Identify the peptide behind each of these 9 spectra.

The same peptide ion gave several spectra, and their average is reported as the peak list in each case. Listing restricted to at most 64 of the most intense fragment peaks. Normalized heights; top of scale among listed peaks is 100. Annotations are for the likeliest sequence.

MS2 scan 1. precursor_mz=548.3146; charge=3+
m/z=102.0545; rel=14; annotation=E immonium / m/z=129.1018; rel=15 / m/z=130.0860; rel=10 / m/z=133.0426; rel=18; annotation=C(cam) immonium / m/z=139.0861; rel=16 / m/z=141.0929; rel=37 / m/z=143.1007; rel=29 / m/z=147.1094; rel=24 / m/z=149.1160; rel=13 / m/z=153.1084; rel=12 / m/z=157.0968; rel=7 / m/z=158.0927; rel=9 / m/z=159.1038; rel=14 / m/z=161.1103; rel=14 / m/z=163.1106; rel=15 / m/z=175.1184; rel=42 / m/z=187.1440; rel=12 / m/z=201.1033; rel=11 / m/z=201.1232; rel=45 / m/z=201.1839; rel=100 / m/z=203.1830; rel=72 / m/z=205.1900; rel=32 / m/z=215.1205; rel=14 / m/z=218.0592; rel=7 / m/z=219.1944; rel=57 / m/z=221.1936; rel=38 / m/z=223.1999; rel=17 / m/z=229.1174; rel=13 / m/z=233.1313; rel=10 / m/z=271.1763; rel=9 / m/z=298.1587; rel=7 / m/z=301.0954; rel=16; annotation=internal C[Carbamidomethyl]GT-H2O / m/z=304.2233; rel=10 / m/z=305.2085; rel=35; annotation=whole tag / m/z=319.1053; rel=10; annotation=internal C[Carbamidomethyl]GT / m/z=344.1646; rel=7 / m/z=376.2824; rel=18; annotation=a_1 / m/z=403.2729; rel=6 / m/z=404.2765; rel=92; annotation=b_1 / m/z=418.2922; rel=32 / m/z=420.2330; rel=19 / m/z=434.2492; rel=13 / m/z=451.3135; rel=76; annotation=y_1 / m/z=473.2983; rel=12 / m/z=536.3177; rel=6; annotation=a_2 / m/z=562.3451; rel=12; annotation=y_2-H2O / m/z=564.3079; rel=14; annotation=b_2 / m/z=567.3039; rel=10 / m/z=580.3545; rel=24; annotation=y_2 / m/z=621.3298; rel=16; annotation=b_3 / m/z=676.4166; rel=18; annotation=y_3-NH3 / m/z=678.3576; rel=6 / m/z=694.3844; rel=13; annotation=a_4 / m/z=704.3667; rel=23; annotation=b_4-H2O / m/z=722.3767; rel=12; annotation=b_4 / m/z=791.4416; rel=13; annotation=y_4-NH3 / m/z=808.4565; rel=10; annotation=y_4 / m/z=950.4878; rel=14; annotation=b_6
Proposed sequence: [iTRAQ8plex]-VC[Carbamidomethyl]GTIDIEK[iTRAQ8plex]
Probability correct: 99%
Other candidates: none
Intensity explained: 36%; Order not fixed by the main ion series: none

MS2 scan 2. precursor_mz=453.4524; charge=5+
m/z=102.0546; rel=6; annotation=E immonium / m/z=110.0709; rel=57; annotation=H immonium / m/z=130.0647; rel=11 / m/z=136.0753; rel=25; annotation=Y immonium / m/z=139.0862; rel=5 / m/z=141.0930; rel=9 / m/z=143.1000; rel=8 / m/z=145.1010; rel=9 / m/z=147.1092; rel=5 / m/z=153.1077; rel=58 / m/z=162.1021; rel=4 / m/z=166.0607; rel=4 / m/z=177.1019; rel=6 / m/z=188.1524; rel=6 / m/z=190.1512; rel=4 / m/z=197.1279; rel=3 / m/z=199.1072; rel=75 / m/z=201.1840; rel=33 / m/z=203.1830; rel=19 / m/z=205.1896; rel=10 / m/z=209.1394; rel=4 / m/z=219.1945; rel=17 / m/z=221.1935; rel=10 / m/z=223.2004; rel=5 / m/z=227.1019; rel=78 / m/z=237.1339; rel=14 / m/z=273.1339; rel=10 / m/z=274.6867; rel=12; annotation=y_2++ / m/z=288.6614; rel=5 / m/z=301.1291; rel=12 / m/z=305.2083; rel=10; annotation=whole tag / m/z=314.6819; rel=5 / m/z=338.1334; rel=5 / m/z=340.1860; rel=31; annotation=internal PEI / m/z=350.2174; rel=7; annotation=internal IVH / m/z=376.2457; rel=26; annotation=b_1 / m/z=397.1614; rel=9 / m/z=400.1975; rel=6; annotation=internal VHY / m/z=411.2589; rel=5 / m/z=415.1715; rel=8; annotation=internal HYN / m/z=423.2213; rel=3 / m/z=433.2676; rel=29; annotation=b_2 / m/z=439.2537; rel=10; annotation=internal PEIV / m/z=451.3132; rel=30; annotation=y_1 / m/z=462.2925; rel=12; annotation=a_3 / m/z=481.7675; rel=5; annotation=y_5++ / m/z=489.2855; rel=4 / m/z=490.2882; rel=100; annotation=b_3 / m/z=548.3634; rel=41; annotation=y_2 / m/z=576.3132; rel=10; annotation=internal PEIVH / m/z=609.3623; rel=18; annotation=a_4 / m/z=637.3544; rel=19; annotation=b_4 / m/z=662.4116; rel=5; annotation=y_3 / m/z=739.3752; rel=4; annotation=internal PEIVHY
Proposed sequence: [iTRAQ8plex]-AGGFPEPEIVHYNPK[iTRAQ8plex]
Probability correct: 99%
Other candidates: none
Intensity explained: 51%; Protein match: Chloroplast stem-loop binding protein of 41 kDa b, chloroplastic (CSP41B, Q9SA52); Order not fixed by the main ion series: P5-V10, H11-Y12

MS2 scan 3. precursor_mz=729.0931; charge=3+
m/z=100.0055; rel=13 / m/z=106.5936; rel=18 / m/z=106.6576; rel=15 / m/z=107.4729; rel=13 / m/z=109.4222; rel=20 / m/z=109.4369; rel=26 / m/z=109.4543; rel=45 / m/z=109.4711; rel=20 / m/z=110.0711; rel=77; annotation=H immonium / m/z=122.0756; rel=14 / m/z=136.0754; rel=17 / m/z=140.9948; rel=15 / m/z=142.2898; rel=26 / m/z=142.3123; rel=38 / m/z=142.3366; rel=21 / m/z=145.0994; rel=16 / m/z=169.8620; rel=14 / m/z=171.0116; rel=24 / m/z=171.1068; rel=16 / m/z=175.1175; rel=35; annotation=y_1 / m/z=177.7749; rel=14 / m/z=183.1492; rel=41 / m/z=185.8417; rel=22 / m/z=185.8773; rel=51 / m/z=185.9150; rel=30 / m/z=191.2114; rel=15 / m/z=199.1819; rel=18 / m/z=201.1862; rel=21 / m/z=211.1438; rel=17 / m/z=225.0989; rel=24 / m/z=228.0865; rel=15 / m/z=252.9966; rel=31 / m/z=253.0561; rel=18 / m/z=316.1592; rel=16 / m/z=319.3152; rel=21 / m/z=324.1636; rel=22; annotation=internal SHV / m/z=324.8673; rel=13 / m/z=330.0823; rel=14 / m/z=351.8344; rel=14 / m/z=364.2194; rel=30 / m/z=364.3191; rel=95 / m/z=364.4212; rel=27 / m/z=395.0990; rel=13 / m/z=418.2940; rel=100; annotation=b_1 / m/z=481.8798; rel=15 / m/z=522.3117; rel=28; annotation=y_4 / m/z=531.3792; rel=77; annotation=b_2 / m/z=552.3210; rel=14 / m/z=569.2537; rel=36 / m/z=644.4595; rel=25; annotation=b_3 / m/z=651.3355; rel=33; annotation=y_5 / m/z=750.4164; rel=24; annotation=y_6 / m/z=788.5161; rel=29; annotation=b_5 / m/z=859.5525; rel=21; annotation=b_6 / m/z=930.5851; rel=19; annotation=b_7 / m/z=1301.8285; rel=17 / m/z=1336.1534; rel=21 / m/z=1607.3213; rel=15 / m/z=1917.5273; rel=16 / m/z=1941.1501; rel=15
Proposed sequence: [iTRAQ8plex]-IILSGAAPLASHVESFLR
Probability correct: 99%
Other candidates: none
Intensity explained: 31%; Protein match: Long chain acyl-CoA synthetase 4 (LACS4, Q9T0A0); Order not fixed by the main ion series: S4-G5, P8-H12, S15-L17

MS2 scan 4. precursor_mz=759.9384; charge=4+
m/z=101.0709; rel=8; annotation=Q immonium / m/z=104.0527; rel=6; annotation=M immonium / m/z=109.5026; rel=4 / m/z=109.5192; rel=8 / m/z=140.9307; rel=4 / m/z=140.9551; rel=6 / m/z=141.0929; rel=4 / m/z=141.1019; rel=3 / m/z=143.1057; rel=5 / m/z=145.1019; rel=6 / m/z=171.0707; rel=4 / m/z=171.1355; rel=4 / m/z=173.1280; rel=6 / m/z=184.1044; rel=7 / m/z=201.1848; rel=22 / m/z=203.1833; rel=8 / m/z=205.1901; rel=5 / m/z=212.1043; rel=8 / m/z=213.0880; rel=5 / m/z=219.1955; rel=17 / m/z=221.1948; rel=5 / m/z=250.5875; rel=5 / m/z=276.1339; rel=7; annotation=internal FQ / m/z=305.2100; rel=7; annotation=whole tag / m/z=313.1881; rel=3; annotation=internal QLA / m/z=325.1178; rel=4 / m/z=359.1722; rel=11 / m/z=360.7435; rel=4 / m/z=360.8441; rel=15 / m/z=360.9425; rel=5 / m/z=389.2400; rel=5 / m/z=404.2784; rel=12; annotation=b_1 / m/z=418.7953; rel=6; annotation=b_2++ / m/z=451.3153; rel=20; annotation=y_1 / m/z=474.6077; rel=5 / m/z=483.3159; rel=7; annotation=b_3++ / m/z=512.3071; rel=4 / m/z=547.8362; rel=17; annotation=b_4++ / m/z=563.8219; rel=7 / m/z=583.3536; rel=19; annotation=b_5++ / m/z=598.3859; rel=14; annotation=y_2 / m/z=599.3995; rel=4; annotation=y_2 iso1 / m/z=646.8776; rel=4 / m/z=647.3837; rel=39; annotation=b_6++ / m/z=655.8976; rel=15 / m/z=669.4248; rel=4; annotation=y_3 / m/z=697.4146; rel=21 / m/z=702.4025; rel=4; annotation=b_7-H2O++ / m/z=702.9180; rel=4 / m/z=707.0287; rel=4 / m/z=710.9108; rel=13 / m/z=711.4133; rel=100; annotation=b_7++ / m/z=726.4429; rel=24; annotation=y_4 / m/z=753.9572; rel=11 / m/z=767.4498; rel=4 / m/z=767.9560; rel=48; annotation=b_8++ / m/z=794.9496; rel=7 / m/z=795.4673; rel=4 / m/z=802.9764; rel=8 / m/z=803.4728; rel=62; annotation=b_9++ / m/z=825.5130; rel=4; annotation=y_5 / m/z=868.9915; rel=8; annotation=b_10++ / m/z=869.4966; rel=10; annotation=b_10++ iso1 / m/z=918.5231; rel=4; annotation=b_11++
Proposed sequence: [iTRAQ8plex]-VK[iTRAQ8plex]EEAQQLAMVFQTVGAFK[iTRAQ8plex]
Probability correct: 99%
Other candidates: none
Intensity explained: 60%; Protein match: Large ribosomal subunit protein bL9c (RPL9, P25864); Order not fixed by the main ion series: F12-T14

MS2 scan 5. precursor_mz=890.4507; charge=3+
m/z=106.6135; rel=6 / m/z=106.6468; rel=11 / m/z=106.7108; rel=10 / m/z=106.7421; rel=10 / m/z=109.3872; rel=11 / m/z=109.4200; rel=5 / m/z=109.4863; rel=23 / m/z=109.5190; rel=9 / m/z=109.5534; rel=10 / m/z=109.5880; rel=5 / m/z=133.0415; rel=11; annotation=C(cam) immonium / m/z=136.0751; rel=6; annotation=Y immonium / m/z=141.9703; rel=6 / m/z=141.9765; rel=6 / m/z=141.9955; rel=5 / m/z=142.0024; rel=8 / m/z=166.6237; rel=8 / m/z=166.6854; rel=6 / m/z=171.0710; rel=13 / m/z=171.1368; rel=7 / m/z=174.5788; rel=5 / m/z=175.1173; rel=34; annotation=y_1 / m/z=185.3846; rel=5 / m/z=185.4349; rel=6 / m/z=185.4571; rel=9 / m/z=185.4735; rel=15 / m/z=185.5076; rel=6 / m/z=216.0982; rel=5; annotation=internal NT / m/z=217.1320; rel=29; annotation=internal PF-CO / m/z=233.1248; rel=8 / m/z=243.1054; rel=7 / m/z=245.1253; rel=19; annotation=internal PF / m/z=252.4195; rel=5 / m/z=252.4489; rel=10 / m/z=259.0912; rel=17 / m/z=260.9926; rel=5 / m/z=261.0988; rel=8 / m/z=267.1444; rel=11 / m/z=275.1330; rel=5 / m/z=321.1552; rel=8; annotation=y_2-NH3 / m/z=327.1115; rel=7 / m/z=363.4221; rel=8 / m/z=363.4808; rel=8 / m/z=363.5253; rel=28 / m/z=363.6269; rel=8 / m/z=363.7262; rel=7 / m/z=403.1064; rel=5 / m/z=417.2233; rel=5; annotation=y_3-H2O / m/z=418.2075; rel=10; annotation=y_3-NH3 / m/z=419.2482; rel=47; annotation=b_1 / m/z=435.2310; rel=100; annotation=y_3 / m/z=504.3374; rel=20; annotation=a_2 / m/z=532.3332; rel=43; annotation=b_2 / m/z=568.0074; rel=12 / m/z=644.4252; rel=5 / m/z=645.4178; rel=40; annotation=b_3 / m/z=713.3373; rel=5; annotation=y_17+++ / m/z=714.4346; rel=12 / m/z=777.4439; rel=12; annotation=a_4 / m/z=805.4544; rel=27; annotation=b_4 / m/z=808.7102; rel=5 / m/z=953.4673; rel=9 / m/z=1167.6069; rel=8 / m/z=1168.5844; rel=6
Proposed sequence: [iTRAQ8plex]-NLLC[Carbamidomethyl]PSTPFFFNTLYDPYR
Probability correct: 90%
Other candidates: none
Intensity explained: 51%; Protein match: UDP-arabinopyranose mutase 1 (RGP1, Q9SRT9); Order not fixed by the main ion series: P5-D16, P17-Y18

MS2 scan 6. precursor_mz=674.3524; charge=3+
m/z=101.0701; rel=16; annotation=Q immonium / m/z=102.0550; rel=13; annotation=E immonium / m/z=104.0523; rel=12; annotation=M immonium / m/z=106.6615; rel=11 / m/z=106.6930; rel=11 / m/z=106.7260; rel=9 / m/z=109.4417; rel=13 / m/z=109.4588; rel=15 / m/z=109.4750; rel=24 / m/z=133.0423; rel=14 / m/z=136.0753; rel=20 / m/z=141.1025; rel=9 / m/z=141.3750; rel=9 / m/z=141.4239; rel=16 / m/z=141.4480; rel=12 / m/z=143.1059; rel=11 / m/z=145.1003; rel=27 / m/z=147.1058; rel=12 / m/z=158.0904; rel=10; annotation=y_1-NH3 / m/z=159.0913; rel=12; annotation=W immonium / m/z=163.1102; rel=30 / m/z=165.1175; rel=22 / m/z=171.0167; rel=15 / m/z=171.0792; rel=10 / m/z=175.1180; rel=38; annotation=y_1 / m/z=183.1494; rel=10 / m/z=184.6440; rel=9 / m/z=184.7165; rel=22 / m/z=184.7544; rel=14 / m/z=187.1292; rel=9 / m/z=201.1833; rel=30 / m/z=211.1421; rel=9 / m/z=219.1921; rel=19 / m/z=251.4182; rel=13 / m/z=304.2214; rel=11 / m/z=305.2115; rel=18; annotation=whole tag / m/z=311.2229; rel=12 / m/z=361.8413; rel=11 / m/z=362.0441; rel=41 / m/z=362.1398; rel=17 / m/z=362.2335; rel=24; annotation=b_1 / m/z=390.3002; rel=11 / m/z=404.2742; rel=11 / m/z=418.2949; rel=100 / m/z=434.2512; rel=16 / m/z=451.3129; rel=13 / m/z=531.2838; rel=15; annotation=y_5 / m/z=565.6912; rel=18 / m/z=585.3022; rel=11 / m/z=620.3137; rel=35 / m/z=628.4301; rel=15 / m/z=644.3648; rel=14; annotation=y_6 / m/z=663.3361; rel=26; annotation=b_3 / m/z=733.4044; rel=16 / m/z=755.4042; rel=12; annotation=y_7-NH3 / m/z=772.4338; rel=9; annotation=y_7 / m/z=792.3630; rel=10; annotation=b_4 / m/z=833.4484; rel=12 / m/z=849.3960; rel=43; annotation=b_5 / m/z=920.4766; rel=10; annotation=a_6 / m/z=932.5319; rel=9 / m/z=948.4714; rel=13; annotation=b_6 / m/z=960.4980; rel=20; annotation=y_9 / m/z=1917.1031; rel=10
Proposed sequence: [iTRAQ8plex]-GWDEGVIGMQIGEVAR
Probability correct: 99%
Other candidates: none
Intensity explained: 29%; Protein match: Peptidyl-prolyl cis-trans isomerase FKBP12 (FKBP12, Q8LGG0); Order not fixed by the main ion series: W2-D3, G8-M9, G12-A15

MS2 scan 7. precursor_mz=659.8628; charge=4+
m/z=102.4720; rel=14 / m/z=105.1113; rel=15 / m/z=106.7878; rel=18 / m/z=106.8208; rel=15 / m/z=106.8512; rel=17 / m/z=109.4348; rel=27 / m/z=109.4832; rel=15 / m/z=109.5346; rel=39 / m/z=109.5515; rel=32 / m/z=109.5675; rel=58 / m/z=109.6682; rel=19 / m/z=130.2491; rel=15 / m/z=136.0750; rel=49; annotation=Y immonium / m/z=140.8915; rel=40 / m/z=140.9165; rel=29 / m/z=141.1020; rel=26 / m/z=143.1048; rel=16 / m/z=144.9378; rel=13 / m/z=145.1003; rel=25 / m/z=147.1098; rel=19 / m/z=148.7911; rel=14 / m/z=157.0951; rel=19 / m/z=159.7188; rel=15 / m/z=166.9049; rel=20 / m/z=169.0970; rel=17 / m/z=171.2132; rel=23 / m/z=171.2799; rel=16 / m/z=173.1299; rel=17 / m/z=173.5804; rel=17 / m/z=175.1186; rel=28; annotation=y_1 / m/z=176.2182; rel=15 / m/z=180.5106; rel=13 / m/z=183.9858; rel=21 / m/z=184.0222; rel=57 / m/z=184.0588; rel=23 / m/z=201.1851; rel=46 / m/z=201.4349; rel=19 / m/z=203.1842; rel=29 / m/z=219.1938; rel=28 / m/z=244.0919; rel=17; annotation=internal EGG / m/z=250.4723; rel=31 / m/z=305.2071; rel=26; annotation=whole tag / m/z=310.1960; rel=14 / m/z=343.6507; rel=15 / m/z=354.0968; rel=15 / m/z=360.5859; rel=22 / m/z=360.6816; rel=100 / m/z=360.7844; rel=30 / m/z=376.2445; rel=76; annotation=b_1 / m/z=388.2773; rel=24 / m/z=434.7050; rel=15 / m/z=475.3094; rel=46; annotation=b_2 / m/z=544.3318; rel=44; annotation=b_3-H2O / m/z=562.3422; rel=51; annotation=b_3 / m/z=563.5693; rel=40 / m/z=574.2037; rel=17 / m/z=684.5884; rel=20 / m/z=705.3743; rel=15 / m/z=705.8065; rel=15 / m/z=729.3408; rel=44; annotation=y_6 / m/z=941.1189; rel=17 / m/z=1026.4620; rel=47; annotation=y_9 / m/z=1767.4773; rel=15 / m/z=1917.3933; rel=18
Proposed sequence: [iTRAQ8plex]-AVSINEFLK[iTRAQ8plex]PAEGGNYYR
Probability correct: 90%
Other candidates: none
Intensity explained: 25%; Protein match: RGG repeats nuclear RNA binding protein A (RGGA, O23523); Order not fixed by the main ion series: I4-K9, P10-E12, G13-Y17

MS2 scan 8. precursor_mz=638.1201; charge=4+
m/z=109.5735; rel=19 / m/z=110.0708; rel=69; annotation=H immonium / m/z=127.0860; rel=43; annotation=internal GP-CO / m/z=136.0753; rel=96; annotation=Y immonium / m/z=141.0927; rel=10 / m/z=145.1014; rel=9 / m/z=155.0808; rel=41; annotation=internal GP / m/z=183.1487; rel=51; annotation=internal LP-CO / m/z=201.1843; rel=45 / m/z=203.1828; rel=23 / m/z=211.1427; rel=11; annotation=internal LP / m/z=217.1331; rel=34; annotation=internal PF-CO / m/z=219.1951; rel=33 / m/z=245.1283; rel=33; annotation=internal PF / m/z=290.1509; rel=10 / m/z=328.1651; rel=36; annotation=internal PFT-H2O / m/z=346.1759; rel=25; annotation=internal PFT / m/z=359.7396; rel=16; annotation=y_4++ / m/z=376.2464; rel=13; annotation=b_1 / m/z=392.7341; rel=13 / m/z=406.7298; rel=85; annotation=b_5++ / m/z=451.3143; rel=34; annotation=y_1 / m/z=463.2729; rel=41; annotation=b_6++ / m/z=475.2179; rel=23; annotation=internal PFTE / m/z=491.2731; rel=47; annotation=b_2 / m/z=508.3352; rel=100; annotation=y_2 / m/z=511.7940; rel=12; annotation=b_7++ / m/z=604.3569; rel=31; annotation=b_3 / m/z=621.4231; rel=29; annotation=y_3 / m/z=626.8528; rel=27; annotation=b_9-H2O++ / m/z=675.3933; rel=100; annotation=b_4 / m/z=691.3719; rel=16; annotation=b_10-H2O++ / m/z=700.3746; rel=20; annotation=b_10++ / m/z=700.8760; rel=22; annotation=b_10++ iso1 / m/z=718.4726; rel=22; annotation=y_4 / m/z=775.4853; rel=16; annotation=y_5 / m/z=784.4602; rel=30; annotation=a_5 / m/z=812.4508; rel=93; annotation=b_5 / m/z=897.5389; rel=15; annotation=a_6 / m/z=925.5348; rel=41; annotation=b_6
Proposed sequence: [iTRAQ8plex]-ADLAHLPFTEYLVGPIGK[iTRAQ8plex]
Probability correct: 99%
Other candidates: none
Intensity explained: 89%; Protein match: Glutathione S-transferase F10 (GSTF10, P42761); Order not fixed by the main ion series: F8-E10, Y11-V13

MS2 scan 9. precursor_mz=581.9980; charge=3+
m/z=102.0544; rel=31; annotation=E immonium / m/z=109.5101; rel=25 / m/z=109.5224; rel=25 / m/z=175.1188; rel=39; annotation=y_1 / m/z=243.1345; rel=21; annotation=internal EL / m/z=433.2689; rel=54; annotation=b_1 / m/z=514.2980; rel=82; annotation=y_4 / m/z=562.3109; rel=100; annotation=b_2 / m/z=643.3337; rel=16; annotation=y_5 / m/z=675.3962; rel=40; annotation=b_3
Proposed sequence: [iTRAQ8plex]-QELLEAIEPLER
Probability correct: 99%
Other candidates: none
Intensity explained: 89%; Protein match: Probable plastid-lipid-associated protein 4, chloroplastic (PAP4, Q9LU85); Order not fixed by the main ion series: L4-I7, P9-E11

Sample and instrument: Taxonomy: Arabidopsis thaliana. The fragmentation method was HCD.